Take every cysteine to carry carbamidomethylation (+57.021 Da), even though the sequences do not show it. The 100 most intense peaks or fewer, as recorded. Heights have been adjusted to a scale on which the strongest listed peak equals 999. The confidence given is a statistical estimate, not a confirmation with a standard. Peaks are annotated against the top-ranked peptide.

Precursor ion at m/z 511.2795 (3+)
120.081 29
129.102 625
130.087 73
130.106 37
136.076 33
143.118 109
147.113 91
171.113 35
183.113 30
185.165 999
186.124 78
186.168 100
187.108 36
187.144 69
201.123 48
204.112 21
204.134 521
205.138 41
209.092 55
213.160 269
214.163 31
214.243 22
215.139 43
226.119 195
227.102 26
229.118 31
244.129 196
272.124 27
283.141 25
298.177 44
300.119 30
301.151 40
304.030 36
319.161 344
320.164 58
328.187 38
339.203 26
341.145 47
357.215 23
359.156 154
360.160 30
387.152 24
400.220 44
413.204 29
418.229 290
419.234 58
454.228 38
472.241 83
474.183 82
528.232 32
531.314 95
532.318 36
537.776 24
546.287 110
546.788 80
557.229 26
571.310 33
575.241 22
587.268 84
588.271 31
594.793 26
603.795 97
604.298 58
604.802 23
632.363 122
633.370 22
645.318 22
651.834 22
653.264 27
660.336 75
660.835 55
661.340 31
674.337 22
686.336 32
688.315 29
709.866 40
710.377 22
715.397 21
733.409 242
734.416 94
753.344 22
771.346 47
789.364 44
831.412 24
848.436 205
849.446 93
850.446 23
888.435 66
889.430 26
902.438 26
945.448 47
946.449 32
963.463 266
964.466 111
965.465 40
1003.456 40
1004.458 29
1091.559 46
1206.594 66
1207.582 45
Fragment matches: 185.165 a2; 129.102 y1-H2O; 204.134 y2; 319.161 y3; 418.229 y4; 213.160 b2; 963.463 y9; 733.409 y7; 848.436 y8; 244.129 int(DK); 359.156 int(DKD); 632.363 y6; 964.466 y9+i; 546.287 y10(2+); 186.168 a2+i; 603.795 y11(2+); 531.314 y5; 734.416 y7+i; 849.446 y8+i; 147.113 y1; 472.241 int(IDKD); 474.183 int(DKDN[Deamidated]); 546.788 y10(2+)+i; 186.124 y2-H2O; 660.336 y12(2+); 130.087 y1-NH3; 187.144 int(TI-CO); 1206.594 y11; 604.298 y11(2+)+i; 320.164 y3+i; 419.234 y4+i; 660.835 y12(2+)+i; 201.123 int(ID-CO); 945.448 y9-H2O; 1091.559 y10; 400.220 y4-H2O; 215.139 int(TI); 205.138 y2+i; 709.866 y13(2+); 301.151 y3-H2O; 965.465 y9+2i; 328.187 int(VID); 130.106 y1-H2O+i; 187.108 y2-NH3; 532.318 y5+i; 946.449 y9-H2O+i; 661.340 y12(2+)+2i; 229.118 int(ID); 214.163 b2+i; 360.160 int(DKD)+i; 272.124 int(VDG); 594.793 y11-H2O(2+); 831.412 y8-NH3; 604.802 y11(2+)+2i; 850.446 y8+2i; 357.215 int(IDK); 633.370 y6+i; 715.397 y7-H2O
Likeliest peptide: IVIDKDN[Deamidated]TTIVDGK (very high)
Modified residues: deamidation on N7 | Elemental formula: C66H114N16O25 | Calculated monoisotopic mass: 1530.8141 Da | Share of listed intensity explained: 81% | Bonds covered: 13 of 13 | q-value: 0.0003 | Neutral mass: 1530.817 Da | Residues whose order the peaks leave open: none

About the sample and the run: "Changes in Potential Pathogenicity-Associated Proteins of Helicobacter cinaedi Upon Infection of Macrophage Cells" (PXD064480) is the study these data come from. The material is from Helicobacter cinaedi CCUG 18818 = ATCC BAA-847. The sample: strain: ATCC BAA-847. The digest was prepared with trypsin. Measurements were performed with Q Exactive HF as the instrument.